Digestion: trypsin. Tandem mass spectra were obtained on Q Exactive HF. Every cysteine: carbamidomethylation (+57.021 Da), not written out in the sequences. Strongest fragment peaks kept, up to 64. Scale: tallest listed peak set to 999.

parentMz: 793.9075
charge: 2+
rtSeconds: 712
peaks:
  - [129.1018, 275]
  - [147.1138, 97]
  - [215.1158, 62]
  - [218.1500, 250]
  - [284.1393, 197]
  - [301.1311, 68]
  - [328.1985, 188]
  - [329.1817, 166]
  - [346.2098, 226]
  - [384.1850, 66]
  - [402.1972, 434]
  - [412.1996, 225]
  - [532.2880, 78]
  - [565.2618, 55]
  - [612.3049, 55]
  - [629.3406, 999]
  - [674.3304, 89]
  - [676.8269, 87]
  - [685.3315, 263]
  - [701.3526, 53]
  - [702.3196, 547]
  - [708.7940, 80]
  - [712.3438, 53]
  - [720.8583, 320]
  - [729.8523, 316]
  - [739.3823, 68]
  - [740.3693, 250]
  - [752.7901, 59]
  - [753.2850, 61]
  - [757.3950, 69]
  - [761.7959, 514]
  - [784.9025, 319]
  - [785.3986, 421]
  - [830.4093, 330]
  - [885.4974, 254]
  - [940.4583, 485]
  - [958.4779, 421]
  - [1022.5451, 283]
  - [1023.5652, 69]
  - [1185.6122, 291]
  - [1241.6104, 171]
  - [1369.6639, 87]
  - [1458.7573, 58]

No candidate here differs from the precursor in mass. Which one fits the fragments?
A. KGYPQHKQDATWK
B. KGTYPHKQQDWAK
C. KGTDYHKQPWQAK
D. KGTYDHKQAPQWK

Select C (KGTDYHKQPWQAK).

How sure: confident
Annotated peaks:
629.34 → y5+
702.32 → b6+
940.46 → b8-H2O+
402.20 → b4+
785.40 → p-NH3++
958.48 → b8+
830.41 → b7+
720.86 → b12++
784.90 → p-H2O++
729.85 → y12++
1185.61 → y9+
1022.55 → y8+
129.10 → y1-H2O+
685.33 → b11++
885.50 → y7+
740.37 → y6-NH3+
218.15 → y2+
346.21 → y3+
412.20 → int QPW
284.14 → int PW
328.20 → y3-H2O+
1241.61 → b10+
329.18 → y3-NH3+
147.11 → y1+
674.33 → a6+
1369.66 → b11+
676.83 → b11-NH3++
532.29 → y4+
757.40 → y6+
301.13 → int YH
384.19 → b4-H2O+
565.26 → b5+
612.30 → y5-NH3+
701.35 → y11++
712.34 → b12-NH3++